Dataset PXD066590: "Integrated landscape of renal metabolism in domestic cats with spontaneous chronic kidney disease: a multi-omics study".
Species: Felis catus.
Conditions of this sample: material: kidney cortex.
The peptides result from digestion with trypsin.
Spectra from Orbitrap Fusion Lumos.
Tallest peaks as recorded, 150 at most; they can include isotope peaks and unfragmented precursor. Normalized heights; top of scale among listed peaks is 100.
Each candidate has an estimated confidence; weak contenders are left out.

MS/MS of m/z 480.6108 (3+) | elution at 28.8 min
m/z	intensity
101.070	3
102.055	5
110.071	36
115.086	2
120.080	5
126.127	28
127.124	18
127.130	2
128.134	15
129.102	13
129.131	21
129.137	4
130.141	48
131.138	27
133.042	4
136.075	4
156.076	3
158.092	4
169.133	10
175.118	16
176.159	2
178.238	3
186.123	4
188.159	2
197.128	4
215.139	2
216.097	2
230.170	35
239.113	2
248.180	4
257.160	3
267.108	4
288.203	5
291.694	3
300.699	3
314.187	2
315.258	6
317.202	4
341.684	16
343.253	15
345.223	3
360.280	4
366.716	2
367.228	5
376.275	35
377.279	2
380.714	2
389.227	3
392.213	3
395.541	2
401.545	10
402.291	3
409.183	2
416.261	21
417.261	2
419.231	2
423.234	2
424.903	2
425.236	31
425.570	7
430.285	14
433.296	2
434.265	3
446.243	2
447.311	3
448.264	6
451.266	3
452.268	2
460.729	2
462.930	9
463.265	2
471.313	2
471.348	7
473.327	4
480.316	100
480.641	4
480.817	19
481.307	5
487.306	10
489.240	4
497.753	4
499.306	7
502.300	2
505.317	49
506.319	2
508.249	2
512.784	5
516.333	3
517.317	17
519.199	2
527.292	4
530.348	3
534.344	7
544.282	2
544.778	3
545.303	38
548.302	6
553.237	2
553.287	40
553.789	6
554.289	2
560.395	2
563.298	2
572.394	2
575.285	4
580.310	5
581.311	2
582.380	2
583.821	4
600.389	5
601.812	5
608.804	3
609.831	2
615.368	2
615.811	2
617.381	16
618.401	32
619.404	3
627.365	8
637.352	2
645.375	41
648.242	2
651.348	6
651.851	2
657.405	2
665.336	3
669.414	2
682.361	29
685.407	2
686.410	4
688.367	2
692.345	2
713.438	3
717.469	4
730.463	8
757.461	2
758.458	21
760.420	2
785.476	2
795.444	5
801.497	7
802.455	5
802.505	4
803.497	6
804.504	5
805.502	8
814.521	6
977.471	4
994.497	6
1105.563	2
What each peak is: 175.118 y1, 345.223 y3, 416.261 y4, 545.303 y5, 682.361 y6, 341.684 y6^2, 795.444 y7, 317.202 b1, 430.285 b2, 517.317 b3, 645.375 b4, 758.458 b5, 448.264 b6^2, 512.784 b7^2, 548.302 b8^2, 583.821 b9^2, 158.092 y1-17, 257.160 y2-17, 527.292 y5-18, 665.336 y6-17, 499.306 b3-18, 627.365 b4-18, 402.291 a2, 617.381 a4, 730.463 a5, 409.183 int HEAA, 508.249 int QIHE, 101.070 imm. Q, 102.055 imm. E, 110.071 imm. H, 230.170 intact tag, 126.127 tag reporter, 127.124 tag reporter, 127.130 tag reporter, 128.134 tag reporter, 129.131 tag reporter, 129.137 tag reporter, 130.141 tag reporter, 131.138 tag reporter, 417.261 y4 isotope
Top hit: (+229.16)-SLSQIHEAAVR
Reliability: almost certain
Formula: C59[13C]4H107N18[15N]O19
Calculated mass: 1438.8095 Da
Cleavages seen: 10 of 10
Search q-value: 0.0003
Species: Felis catus
Observed mass: 1438.811 Da